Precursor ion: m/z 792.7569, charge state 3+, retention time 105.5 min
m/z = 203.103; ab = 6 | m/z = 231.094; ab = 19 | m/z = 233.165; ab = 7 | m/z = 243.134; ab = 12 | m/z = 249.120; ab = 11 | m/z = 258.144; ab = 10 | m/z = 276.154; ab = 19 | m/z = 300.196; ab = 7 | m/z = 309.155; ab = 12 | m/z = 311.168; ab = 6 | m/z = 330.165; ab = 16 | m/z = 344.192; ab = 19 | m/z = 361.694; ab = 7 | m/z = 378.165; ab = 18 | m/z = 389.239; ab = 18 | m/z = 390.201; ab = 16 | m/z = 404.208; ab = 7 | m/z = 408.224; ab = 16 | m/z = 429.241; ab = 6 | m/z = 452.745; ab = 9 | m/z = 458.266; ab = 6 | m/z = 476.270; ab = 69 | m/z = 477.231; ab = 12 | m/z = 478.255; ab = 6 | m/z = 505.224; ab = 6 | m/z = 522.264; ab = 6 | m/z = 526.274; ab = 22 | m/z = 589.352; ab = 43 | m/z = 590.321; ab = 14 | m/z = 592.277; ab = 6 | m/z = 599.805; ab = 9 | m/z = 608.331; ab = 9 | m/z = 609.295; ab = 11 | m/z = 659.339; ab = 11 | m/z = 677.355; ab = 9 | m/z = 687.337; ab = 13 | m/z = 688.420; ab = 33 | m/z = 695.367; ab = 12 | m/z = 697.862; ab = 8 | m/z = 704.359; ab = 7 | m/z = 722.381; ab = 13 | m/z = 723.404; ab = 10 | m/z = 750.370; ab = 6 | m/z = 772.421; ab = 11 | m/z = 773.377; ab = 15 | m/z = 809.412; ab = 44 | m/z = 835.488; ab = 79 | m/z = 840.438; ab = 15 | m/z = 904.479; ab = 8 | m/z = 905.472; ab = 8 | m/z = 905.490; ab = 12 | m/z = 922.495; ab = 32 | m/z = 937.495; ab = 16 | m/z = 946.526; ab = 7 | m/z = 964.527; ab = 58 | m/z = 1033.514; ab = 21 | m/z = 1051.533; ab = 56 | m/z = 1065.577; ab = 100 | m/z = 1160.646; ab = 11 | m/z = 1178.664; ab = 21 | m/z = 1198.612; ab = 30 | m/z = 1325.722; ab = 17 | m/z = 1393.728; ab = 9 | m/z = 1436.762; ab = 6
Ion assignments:
mz,ion
276.15,y(2) +EK
389.24,y(3) +L
476.27,y(4) +S
589.35,y(5) +I
688.42,y(6) +V
835.49,y(7) +F
964.53,y(8) +E
1065.58,y(9) +T
1178.66,y(10) +L
1325.72,y(11) +F
309.16,b(3) +NPP
408.22,b(4) +V
522.26,b(5) +N
609.30,b(6) +S
722.38,b(7) +L
809.41,b(8) +S
922.50,b(9) +L
1051.53,b(10) +E
1198.61,b(11) +F
258.14,y(2)-H2O
946.53,y(8)-H2O
1160.65,y(10)-H2O
1436.76,y(12)-H2O
592.28,b(6)-NH3
904.48,b(9)-H2O
905.47,b(9)-NH3
203.10,TE-CO internal
231.09,TE internal
243.13,LE internal
311.17,PVN internal
330.17,SLE internal
378.17,TEF internal
390.20,LEF internal
477.23,SLEF internal
Candidates:
- NPPVNSLSLEFLTEFVISLEK, 0.95
Formula: C110H174N24O34
Theoretical neutral mass: 2375.2624 Da
Error: -5.7 ppm
Bond coverage: 17 of 20
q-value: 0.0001
Protein: Enoyl-CoA delta isomerase 1, mitochondrial (Eci1, P23965)
Protein positions: 51-71

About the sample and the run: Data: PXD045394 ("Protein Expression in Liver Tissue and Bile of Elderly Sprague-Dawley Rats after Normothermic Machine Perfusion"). Sample origin: Rattus norvegicus. Liver tissue homogenized and lyophilized; bile after 6 h perfusion; FASP digestion and desalting; nanoHPLC (UltiMate 3000) coupled to ESI-QTOF Impact II; ProteinScape label-free quantification, emPAI for bile. Conditions of this sample: strain: Sprague-Dawley; material: liver tissue. The digestion used trypsin. Spectra were acquired on impact II.